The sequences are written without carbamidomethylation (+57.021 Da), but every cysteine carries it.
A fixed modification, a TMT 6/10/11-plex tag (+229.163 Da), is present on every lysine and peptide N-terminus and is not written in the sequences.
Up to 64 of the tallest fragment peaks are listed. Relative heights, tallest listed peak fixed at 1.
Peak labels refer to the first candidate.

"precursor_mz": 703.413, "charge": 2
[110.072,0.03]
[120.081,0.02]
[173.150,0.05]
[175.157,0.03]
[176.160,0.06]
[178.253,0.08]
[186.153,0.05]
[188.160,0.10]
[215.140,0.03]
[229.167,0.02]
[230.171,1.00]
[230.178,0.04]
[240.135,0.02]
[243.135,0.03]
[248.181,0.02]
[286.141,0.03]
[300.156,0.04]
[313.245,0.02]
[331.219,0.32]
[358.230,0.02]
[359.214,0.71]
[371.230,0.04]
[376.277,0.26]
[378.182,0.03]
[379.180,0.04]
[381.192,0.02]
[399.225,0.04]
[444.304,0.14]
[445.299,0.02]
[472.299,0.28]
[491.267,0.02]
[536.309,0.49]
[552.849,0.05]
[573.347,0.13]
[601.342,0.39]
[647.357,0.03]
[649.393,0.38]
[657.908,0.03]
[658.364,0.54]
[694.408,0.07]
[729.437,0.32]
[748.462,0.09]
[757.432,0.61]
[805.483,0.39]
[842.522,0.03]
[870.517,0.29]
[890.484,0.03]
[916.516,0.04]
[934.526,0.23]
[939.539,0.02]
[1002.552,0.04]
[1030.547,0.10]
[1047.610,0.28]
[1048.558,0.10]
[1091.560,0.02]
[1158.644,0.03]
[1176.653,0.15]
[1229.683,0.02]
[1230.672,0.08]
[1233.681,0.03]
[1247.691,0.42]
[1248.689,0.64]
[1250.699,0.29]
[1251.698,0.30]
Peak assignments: 376.277 y1; 536.309 y2; 649.393 y3; 748.462 y4; 805.483 y5; 934.526 y6; 1047.610 y7; 359.214 b1; 472.299 b2; 601.342 b3; 658.364 b4; 757.432 b5; 870.517 b6; 1030.547 b7; 916.516 y6-H2O; 331.219 a1; 444.304 a2; 573.347 a3; 729.437 a5; 842.522 a6; 1002.552 a7; 694.408 prec-H2O++; 215.140 LE-CO internal; 243.135 LE internal; 286.141 EGV internal; 300.156 LEG internal; 399.225 LEGV internal; 230.171 whole tag
Peptide: ELEGVICK
ID confidence: almost certain, 99%
Elemental formula: C56[13C]8H110N12[15N]2O18S; Calculated mass: 1404.8052 Da; Intensity explained: 71%; Bond coverage: 7 of 7; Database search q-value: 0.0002; From protein: Isoleucine--tRNA ligase (ileS, B8FT35)

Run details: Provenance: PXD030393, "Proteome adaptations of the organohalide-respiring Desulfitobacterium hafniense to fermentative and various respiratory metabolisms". The specimen is from Desulfitobacterium hafniense DCB-2. Sample conditions: strain: DCB-2; material: cells; extract: OFF-Gel peptide fraction; fraction: 02. The proteins had been digested by trypsin. The spectra come from Orbitrap Fusion Lumos, and fragmentation was by HCD.